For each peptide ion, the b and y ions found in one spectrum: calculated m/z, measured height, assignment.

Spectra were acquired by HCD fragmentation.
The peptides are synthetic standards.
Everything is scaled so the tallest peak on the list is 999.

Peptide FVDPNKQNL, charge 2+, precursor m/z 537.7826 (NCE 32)
132.102 90 y1
246.145 50 y2
247.144 559 b2
357.201 140 y6^2
362.171 340 b3
502.298 200 y4
616.341 100 y5
713.394 999 y6
828.421 539 y7
829.420 310 b7
927.489 60 y8
943.463 50 b8

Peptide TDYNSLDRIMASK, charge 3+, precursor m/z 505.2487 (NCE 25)
147.113 30 y1
217.082 220 b2
234.145 30 y2
305.182 20 y3
380.145 10 b3
410.721 20 y7^2
436.222 10 y4
467.263 40 y8^2
510.779 130 y9^2
567.800 260 y10^2
649.332 999 y11^2
705.408 10 y6
706.846 360 y12^2

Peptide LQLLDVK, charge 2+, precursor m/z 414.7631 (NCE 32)
147.113 360 y1
242.150 599 b2
246.181 999 y2
355.234 100 b3
361.208 340 y3
474.292 250 y4
587.376 809 y5
715.435 210 y6

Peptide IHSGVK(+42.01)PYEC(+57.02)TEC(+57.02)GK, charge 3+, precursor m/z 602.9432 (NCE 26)
147.113 20 y1
204.134 50 y2
251.150 130 b2
332.692 370 b6^2
338.182 30 b3
364.165 90 y3
377.647 70 y6^2
381.219 200 b7^2
395.204 10 b4
442.168 30 y7^2
462.751 90 b8^2
493.208 70 y4
494.272 230 b5
527.272 60 b9^2
572.226 679 y9^2
594.255 180 y5
657.279 90 y10^2
664.378 999 b6
754.286 549 y6
761.430 10 b7
778.840 20 y13^2
883.328 529 y7
924.494 100 b8
1046.392 130 y8
1053.536 60 b9
1143.445 649 y9

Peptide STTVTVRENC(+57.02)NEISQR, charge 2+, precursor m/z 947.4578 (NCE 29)
175.119 999 y1
290.135 179 b3
390.210 384 y3
490.251 205 b5
503.294 845 y4
702.836 205 y11^2
745.420 256 b7
874.463 307 b8
906.410 179 y7
988.506 179 b9
1020.453 589 y8
1149.495 410 y9
1391.622 871 b12
1504.706 615 b13
1505.713 307 y12

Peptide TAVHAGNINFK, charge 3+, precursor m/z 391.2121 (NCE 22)
147.113 50 y1
173.092 190 b2
205.113 20 b4^2
261.158 10 y4^2
294.181 70 y2
326.164 10 b7^2
382.208 20 y7^2
382.706 10 b8^2
408.224 130 y3
409.219 70 b4
450.738 609 y8^2
500.272 929 y9^2
521.308 50 y4
535.791 999 y10^2
537.278 20 b6
635.351 40 y5
651.321 60 b7
692.373 130 y6
763.410 270 y7
764.405 120 b8
900.469 30 y8

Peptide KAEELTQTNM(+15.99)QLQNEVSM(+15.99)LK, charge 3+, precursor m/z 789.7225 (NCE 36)
147.113 390 y1
200.139 140 b2
260.197 410 y2
329.182 260 b3
407.232 320 y3
458.225 240 b4
494.264 999 y4
571.309 619 b5
581.774 390 b10^2
593.333 450 y5
645.803 40 b11^2
672.356 430 b6
722.375 280 y6
766.375 50 b13^2
800.415 460 b7
836.418 599 y7
901.463 470 b8
964.477 400 y8
1015.505 290 b9
1077.561 300 y9
1162.541 110 b10
1205.620 100 y10
1290.599 80 b11

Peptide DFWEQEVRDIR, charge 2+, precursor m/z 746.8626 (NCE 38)
175.119 210 y1
263.103 30 b2
288.203 999 y2
329.703 30 y5^2
403.230 30 y3
449.182 40 b3
458.254 30 y7^2
578.225 20 b4
615.815 20 y9^2
689.349 90 y10^2
835.326 20 b6
915.501 10 y7
1090.495 120 b8
1205.522 260 b9

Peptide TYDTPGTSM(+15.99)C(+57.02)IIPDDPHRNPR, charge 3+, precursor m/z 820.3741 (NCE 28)
265.118 170 b2
380.145 200 b3
388.717 150 y6^2
446.231 70 y7^2
481.193 180 b4
552.271 120 y9^2
608.813 30 y10^2
665.355 20 y11^2
745.370 30 y12^2
776.427 190 y6
818.888 30 y13^2
862.404 90 y14^2
891.454 50 y7
912.928 30 y15^2
941.438 100 y16^2
989.965 999 y17^2
1040.489 140 y18^2
1098.002 350 y19^2

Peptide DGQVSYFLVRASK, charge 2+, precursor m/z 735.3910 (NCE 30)
147.113 40 y1
173.056 80 b2
234.145 40 y2
301.114 679 b3
305.182 40 y3
400.183 140 b4
461.283 170 y4
487.215 60 b5
535.803 60 y9^2
560.352 150 y5
585.338 130 y10^2
649.367 40 y11^2
650.278 20 b6
673.436 190 y6
677.878 190 y12^2
797.346 30 b7
820.504 390 y7
983.567 360 y8
1070.599 999 y9
1165.600 30 b10
1169.668 290 y10
1236.637 30 b11
1323.669 40 b12

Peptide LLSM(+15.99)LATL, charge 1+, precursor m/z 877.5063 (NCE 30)
227.175 180 b2
314.207 290 b3
461.243 999 b4
564.306 110 y5
574.327 350 b5
645.364 190 b6
651.338 70 y6
746.412 110 b7

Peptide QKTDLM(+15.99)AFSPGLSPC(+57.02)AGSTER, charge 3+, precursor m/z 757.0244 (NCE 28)
175.119 60 y1
304.162 10 y2
367.181 10 b6^2
390.669 30 y7^2
402.700 20 b7^2
405.209 10 y3
439.195 689 y8^2
476.234 20 b8^2
482.711 130 y9^2
492.241 30 y4
519.750 20 b9^2
549.263 180 y5
596.787 20 b11^2
616.290 380 y12^2
620.300 200 y6
653.329 20 b12^2
659.806 70 y13^2
696.845 20 b13^2
733.355 30 b6
780.331 180 y7
804.392 40 b7
877.383 999 y8
951.460 40 b8
964.415 420 y9
1038.492 110 b9
1077.499 50 y10
1134.521 100 y11
1192.567 30 b11
1231.574 240 y12
1318.606 70 y13
1392.683 40 b13
1465.674 10 y14

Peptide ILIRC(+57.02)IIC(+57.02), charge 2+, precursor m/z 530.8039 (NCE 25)
179.048 769 y1
227.175 280 b2
292.133 300 y2
385.241 170 b6^2
656.391 60 b5
721.348 100 y5
769.475 450 b6
834.432 380 y6
882.559 999 b7
947.516 120 y7

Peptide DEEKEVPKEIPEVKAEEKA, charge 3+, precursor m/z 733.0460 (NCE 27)
218.150 154 y2
245.077 230 b2
347.193 154 y3
374.119 77 b3
500.769 999 y9^2
542.761 538 b9^2
547.272 77 y5
557.311 230 y10^2
599.304 615 b10^2
631.257 154 b5
675.367 77 y6
730.325 692 b6
734.406 384 y13^2
774.436 154 y7
783.940 154 y14^2
848.462 154 y15^2
912.509 154 y16^2
925.973 77 b16^2
990.494 77 b17^2
1000.531 922 y9
1197.600 154 b10